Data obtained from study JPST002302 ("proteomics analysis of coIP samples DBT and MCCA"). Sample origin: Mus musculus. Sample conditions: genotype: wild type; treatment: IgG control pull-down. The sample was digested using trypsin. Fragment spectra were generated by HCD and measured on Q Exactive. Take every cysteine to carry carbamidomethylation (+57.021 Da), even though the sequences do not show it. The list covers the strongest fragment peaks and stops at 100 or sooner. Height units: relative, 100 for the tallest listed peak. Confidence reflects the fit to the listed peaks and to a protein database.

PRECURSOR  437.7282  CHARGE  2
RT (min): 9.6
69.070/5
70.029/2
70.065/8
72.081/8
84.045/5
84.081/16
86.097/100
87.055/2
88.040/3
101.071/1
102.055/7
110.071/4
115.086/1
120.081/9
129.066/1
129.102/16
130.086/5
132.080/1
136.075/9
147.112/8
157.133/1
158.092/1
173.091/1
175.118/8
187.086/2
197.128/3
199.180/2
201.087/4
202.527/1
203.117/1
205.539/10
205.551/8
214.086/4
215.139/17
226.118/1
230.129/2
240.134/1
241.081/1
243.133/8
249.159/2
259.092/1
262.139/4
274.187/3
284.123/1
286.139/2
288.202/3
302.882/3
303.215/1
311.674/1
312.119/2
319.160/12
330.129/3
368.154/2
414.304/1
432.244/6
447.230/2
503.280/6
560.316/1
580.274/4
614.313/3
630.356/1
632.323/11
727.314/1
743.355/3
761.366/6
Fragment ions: y1 = 147.112, y2 = 262.139, y3 = 319.160, y4 = 432.244, y5 = 503.280, y6 = 632.323, y7 = 761.366, b2 = 243.133, y1-H2O = 129.102, y1-NH3 = 130.086, y6-H2O = 614.313, y7-H2O = 743.355, a2 = 215.139, internal EA-CO = 173.091, internal EA = 201.087, internal EE-H2O = 241.081, internal EE = 259.092, internal LGD = 286.139, internal EEA-H2O = 312.119, internal EEA = 330.129, E-H2O immonium = 84.045, K-NH3 immonium = 84.081, L/I immonium = 86.097, D immonium = 88.040, E immonium = 102.055
Best candidate: IEEALGDK, probability 99%
Modified residues: none | Elemental formula: C37H63N9O15 | Monoisotopic mass: 873.4444 Da | Error: -2.9 ppm | Cleavages seen: 7 of 7 | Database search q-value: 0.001 | From protein: Beta-enolase (Eno3, P21550) | Position in protein: 413-420 | Organism: Mus musculus